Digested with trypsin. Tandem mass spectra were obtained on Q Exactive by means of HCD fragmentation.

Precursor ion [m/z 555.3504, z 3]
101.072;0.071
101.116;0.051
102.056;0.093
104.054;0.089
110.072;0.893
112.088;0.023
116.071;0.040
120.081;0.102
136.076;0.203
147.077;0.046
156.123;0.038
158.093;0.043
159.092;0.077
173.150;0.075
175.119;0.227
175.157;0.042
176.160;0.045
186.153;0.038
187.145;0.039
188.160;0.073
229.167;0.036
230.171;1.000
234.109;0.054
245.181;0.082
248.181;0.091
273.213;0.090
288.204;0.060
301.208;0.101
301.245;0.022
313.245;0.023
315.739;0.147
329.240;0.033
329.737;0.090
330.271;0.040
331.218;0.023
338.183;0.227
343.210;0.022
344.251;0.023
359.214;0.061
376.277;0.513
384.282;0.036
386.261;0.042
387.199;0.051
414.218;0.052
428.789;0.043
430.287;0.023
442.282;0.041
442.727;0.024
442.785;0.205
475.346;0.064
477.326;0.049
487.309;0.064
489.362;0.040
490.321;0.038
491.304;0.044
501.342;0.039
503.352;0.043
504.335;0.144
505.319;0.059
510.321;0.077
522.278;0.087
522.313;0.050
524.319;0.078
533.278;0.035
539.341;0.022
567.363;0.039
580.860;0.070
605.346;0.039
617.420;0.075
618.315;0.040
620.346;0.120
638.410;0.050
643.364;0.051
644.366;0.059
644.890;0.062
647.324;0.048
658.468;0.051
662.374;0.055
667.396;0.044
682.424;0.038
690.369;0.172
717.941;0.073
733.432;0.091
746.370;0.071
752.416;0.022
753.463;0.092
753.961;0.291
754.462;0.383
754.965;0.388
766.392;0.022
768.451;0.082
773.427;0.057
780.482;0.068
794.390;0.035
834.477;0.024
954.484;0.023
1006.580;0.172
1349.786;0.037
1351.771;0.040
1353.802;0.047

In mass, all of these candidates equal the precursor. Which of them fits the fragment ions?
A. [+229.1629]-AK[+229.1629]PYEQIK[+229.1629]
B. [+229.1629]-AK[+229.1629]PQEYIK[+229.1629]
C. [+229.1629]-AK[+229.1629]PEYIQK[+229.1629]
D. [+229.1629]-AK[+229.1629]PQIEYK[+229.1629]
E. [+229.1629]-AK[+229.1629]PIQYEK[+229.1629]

C, that is, [+229.1629]-AK[+229.1629]PEYIQK[+229.1629]. Ion types: b and y; matched: 11 for A, 9 for B, 13 for C, 8 for D and 8 for E.

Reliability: secure, 99%
Matched peaks:
- 101.072: imm(Q)
- 102.056: imm(E)
- 136.076: imm(Y)
- 230.171: whole tag
- 273.213: a1
- 301.208: b1
- 329.737: b2++
- 376.277: y1
- 442.785: b4++
- 487.309: y2-NH3
- 504.335: y2
- 524.319: b5++
- 580.860: b6++
- 617.420: y3
- 644.890: b7++
- 658.468: b2
- 682.424: y7++
- 780.482: y4
- 1006.580: y6
Looks chimeric with: [+229.1629]-EYPAHTLEDK[+229.1629] (3+, m/z 554.30): y2 491.304, b2 522.278, y3 620.346, b4 690.369, y4 733.432, y5 834.477